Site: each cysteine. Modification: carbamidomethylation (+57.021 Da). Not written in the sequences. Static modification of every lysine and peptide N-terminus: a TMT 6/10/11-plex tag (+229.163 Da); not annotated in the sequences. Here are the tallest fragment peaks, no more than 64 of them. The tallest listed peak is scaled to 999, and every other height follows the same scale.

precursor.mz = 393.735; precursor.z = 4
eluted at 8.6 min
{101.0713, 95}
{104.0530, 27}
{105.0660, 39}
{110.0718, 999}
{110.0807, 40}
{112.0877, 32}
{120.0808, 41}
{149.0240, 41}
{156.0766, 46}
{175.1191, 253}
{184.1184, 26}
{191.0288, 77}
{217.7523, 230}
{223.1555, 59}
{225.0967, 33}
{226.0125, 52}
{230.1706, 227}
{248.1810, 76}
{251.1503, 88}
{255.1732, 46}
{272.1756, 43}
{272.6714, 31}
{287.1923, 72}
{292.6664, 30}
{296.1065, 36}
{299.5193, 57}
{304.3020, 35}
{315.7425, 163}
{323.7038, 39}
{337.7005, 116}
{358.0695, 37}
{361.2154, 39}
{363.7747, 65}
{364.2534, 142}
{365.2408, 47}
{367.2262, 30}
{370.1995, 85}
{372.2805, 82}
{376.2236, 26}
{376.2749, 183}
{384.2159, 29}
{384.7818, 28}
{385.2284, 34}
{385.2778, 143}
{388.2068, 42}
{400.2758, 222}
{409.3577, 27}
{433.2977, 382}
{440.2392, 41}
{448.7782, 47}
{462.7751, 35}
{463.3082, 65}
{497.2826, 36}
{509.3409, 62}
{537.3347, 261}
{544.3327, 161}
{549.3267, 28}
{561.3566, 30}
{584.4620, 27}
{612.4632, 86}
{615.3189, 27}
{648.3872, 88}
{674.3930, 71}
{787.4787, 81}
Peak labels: imm. H at 110.07 | y2 at 433.30 | b3 at 537.33 | tag ion at 230.17 | b2 at 400.28 | y1 at 376.27 | y3-17 at 544.33 | b4^2+ at 337.70 | imm. Q at 101.07 | y4 at 648.39 | int(LH) at 251.15 | a2 at 372.28 | b5 at 787.48 | b1 at 287.19 | b4 at 674.39 | a3 at 509.34 | int(LH-28) at 223.16 | int(LHH) at 388.21 | b7-18^2+ at 497.28 | b6^2+ at 462.78 | int(HS) at 225.10 | y3-17^2+ at 272.67 | y3 at 561.36
Sequence: GLHHLHSQGK
Conf.: 99%
Modified residues: only the fixed ones
Chemical formula: C64[13C]8H116N20[15N]2O17
Calculated mass: 1570.9098 Da
Explained intensity: 58%
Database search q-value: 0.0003
Residues the ladder does not order: none

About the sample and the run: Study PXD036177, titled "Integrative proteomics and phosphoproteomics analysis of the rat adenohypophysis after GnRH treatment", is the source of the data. Derived from Rattus norvegicus. Sample conditions: material: adenohypophysis; multiplexed conditions: negative control and GnRH (gonadorelin) treated. Proteins were cut into peptides with trypsin. Acquired on Q Exactive HF with HCD.